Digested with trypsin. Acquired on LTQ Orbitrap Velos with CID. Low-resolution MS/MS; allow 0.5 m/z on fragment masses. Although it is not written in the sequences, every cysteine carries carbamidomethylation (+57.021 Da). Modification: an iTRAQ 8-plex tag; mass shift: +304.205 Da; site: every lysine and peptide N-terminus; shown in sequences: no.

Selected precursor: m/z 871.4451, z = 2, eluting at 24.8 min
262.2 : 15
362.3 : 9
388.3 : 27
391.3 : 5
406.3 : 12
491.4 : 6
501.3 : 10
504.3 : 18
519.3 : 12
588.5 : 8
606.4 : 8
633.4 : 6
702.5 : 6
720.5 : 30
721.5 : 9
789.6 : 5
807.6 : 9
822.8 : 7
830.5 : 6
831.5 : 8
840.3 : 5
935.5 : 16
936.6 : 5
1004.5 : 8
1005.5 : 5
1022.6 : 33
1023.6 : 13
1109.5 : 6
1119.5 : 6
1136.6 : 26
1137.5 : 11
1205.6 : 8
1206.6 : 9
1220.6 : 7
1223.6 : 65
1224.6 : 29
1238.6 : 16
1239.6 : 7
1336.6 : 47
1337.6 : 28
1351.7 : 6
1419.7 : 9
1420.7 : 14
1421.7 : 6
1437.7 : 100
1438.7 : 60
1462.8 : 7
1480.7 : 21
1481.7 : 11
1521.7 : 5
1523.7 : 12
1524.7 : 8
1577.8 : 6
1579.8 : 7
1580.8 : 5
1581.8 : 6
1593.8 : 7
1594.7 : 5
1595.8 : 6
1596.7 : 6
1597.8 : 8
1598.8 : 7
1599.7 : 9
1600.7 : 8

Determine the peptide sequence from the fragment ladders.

The neutral mass is 1740.876 Da for the 2+ precursor at m/z 871.4451.

y series (read from the C-terminus; start 19.018, water plus a proton):
y2 262.2: +243.2 = perhaps D + Q, or E + N, or G + W, or R + S (order unknown)
y3 391.3: +129.1 = E
y4 504.3: +113.0 = L/I
y5 633.4: +129.1 = E
y? 935.5: +302.1 = an open gap
y? 1022.6: +87.1 = S
y? 1136.6: +114.0 = N
y? 1223.6: +87.0 = S
y? 1336.6: +113.0 = L/I
What is left from the last y ion to MH+: 405.3 = T with the terminal +304.21

b series, N-terminal end first, starting from the mass of a proton (1.007):
b1 406.3: +405.3 = T with the terminal +304.21
b2 519.3: +113.0 = L/I
b3 606.4: +87.1 = S
b5 807.6: +201.2 = perhaps N + S (order unknown)
b? 1109.5: +301.9 = an open gap
b? 1238.6: +129.1 = E
b? 1351.7: +113.1 = L/I
b? 1480.7: +129.0 = E
Gap from the last b ion to MH+ - H2O: 243.2 = perhaps D + Q, or E + N, or G + W, or R + S (order unknown)

Sequence with mass gaps: TLSNS[301.9]ELE[243.2]. L stands for leucine or isoleucine, which have the same mass.

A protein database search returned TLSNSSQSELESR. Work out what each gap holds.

SQS weighs 302.123, for the gap of 301.9.
SR weighs 243.133, for the gap of 243.2.
The whole peptide comes to 1740.880 Da, against 1740.876 measured.

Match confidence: confident
Interpreted peaks: y2+ at 262.2, y3+ at 391.3, b1+ at 406.3, a2+ at 491.4, b2-H2O+ at 501.3, y4+ at 504.3, b2+ at 519.3, b3-H2O+ at 588.5, b3+ at 606.4, y5+ at 633.4, b4+ or y6+ at 720.5, b5-H2O+ at 789.6, b5+ at 807.6, y7-H2O+ at 830.5, y7-NH3+ at 831.5, y8+ at 935.5, y8+ iso1 at 936.6, b7-H2O+ or y9-H2O+ at 1004.5, y9+ at 1022.6, y9+ iso1 at 1023.6, b8+ at 1109.5, y10-NH3+ at 1119.5, y10+ at 1136.6, y10+ iso1 at 1137.5, y11-H2O+ at 1205.6, y11-NH3+ at 1206.6, b9-H2O+ at 1220.6, y11+ at 1223.6, y11+ iso1 at 1224.6, b9+ at 1238.6, b9+ iso1 at 1239.6, y12+ at 1336.6, y12+ iso1 at 1337.6, b10+ at 1351.7, b11-H2O+ at 1462.8, b11+ at 1480.7, b11+ iso1 at 1481.7